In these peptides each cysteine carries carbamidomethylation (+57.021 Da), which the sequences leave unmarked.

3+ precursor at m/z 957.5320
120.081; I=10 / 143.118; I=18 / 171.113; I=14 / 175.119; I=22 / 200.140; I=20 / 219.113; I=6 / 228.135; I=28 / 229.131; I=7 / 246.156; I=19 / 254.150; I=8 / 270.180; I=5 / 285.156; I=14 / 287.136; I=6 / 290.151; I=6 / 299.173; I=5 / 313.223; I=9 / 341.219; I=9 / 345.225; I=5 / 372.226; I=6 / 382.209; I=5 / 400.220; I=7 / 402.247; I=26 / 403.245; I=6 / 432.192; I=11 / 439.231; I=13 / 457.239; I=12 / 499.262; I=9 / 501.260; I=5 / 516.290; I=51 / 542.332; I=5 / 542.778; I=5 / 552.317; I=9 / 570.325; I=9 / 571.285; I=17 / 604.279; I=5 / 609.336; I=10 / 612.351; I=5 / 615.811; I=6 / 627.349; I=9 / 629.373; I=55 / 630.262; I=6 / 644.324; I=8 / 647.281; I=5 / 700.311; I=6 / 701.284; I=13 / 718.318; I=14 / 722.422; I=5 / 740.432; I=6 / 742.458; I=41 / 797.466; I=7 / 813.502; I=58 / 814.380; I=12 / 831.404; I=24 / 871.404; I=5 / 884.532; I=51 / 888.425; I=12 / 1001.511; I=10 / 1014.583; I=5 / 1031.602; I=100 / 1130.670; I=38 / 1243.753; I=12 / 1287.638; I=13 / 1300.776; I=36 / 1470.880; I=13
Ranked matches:
1. NLGM[+15.9949]GSAAIGLTGAGIGIGLVFAALLNGVAR - 0.99
PTMs: oxidation on M4 | Molecular formula: C127H216N36O37S | Precursor mass error: -3.7 ppm | Intensity explained: 81% | Bonds covered: 23 of 30 | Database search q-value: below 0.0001 | From protein: ATP synthase subunit 9, mitochondrial (oli, P00842) | Residues: 81-111 | Taxon: Neurospora crassa | Order not shown by the fragments: N1-L2, G5-A7, T12-G15, G17-I18
Annotation: 120.081 [imm. F] | 143.118 [internal-LG-CO] | 171.113 [internal-LG] | 175.119 [y1] | 200.140 [a2] | 219.113 [internal-FA] | 228.135 [b2] | 229.131 [y2-NH3] | 246.156 [y2] | 270.180 [internal-GLV] | 285.156 [b3] | 287.136 [internal-GSAA] | 290.151 [internal-FAA] | 299.173 [internal-GAGI] | 341.219 [internal-LLN] | 345.225 [y3] | 402.247 [y4] | 432.192 [b4] | 499.262 [y5-NH3] | 516.290 [y5] | 612.351 [y6-NH3] | 629.373 [y6] | 630.262 [b7-NH3] | 647.281 [b7] | 700.311 [b8-H2O] | 718.318 [b8] | 742.458 [y7] | 813.502 [y8] | 814.380 [b9-NH3] | 831.404 [b9] | 871.404 [b10-NH3] | 884.532 [y9] | 888.425 [b10] | 1001.511 [b11] | 1014.583 [y10-NH3] | 1031.602 [y10] | 1130.670 [y11] | 1243.753 [y12] | 1287.638 [b15] | 1300.776 [y13] | 1470.880 [y15]

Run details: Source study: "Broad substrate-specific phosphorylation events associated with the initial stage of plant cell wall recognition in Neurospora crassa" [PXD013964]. The sample was taken from Neurospora crassa. Digest: trypsin. The instrument was Q Exactive.